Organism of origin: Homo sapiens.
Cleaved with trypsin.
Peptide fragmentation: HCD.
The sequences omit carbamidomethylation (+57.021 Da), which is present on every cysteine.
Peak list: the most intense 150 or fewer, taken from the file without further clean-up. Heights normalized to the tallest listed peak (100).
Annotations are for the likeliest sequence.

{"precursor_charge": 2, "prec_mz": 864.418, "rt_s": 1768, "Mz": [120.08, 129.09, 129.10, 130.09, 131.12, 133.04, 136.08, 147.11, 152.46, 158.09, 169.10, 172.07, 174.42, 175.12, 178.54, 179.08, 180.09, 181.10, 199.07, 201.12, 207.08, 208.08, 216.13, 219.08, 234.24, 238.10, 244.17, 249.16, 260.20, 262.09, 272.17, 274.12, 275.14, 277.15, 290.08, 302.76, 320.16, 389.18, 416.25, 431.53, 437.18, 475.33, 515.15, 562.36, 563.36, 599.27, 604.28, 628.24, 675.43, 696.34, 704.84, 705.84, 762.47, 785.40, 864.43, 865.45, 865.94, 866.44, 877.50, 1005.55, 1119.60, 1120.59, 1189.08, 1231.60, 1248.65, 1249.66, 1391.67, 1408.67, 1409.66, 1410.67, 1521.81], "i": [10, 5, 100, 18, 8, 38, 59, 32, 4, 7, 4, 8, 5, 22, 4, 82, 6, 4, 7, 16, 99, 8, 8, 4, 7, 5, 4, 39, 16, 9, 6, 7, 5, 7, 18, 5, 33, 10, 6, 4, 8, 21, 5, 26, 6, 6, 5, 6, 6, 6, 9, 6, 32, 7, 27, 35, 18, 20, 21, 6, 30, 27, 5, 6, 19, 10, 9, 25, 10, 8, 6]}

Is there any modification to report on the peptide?
Yes, it bears carbamylation on the N-terminus.

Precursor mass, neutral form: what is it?
The neutral mass is 1726.821 Da, from (m/z − 1.00728) × 2.

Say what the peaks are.
147.11	y1 +K
260.20	y2 +L
475.33	y4 +SK
562.36	y5 +S
675.43	y6 +I
762.47	y7 +S
877.50	y8 +D
1005.55	y9 +Q
1119.60	y10 +N
1248.65	y11 +E
1408.67	y12 +C
704.84	y12 2+
207.08	b1 +(carb)-Y
320.16	b2 +I
129.10	y1-H2O
130.09	y1-NH3
1231.60	y11-NH3
1391.67	y12-NH3
696.34	y12-NH3 2+
179.08	a1
201.12	internal SI
216.13	internal SK
262.09	internal CE-CO
274.12	internal IC
290.08	internal CE
416.25	internal ISSK
133.04	immonium C(cam)
136.08	immonium Y
180.09	a1 isotope
208.08	b1 isotope
563.36	y5 isotope
1120.59	y10 isotope
1249.66	y11 isotope
1409.66	y12 isotope
1410.67	y12 2nd isotope

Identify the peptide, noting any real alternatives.
(carb)-YICENQDSISSKLK (confidence 99%)

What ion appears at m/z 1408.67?
m/z 1408.67 is labelled y12, which refers to the last 12 residues (CENQDSISSKLK), charge 1+.

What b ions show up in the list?
b1 and b2.

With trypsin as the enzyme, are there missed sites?
Number missed: 1, directly after K12.